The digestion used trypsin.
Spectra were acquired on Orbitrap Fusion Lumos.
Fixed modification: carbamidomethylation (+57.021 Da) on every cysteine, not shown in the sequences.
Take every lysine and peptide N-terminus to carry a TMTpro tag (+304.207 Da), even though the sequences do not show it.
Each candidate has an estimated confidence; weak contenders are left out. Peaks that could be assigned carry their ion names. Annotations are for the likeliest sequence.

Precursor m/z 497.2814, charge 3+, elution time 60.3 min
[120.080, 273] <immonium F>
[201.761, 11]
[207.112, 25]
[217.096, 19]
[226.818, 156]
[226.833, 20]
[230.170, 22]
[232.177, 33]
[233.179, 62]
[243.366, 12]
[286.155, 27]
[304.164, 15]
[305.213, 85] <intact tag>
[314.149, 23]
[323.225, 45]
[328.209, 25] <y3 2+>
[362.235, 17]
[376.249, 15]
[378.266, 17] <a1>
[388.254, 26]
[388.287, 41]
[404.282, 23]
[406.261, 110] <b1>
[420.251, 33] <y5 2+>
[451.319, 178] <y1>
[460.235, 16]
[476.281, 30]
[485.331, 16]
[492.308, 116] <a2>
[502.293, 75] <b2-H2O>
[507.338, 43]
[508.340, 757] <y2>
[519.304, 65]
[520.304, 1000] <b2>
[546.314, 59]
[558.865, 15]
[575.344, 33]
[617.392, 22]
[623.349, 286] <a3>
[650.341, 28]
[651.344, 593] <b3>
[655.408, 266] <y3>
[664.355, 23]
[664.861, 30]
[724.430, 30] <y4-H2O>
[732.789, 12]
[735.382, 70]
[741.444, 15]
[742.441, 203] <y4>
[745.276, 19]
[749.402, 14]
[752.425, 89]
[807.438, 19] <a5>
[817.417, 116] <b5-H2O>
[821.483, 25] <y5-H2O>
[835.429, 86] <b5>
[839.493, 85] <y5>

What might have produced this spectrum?
TNMPSFGK (99%)

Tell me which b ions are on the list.
b1, b2, b3 and b5.